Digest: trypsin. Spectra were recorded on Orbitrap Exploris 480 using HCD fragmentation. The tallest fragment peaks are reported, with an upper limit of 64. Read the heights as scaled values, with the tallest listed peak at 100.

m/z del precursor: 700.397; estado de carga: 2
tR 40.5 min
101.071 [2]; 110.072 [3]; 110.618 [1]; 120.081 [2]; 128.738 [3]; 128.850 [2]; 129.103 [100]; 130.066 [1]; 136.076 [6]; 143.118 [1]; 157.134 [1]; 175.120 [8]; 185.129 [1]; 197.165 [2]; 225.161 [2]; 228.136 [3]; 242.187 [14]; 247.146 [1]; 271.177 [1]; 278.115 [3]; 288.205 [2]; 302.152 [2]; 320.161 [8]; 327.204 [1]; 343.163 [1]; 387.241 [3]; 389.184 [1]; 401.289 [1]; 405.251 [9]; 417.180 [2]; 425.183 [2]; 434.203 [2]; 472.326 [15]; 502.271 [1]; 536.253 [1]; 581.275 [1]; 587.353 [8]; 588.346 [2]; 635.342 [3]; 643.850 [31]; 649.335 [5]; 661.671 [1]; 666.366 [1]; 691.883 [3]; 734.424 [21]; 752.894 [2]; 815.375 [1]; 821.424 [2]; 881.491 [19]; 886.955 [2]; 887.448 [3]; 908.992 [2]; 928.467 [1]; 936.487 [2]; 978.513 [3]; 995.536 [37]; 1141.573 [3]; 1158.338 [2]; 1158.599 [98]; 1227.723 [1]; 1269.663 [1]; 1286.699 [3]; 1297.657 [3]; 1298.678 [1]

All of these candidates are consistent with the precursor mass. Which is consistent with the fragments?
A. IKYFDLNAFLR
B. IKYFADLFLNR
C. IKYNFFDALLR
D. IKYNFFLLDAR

Answer: C

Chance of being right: 0.99
Explained peaks:
- 120.081: imm. F
- 136.076: imm. Y
- 157.134: internal AL-CO
- 175.120: y1+
- 185.129: internal AL
- 225.161: b2-NH3+
- 242.187: b2+
- 271.177: y2-NH3+
- 278.115: internal YN
- 288.205: y2+
- 387.241: b3-H2O+
- 401.289: y3+
- 405.251: b3+
- 425.183: internal YNF
- 472.326: y4+
- 502.271: b4-NH3+
- 587.353: y5+
- 635.342: y10-NH3++
- 643.850: y10++
- 649.335: b5-NH3+
- 666.366: b5+
- 691.883: p-NH3++
- 734.424: y6+
- 881.491: y7+
- 928.467: b7+
- 978.513: y8-NH3+
- 995.536: y8+
- 1141.573: y9-NH3+
- 1158.599: y9+
- 1269.663: y10-NH3+
- 1286.699: y10+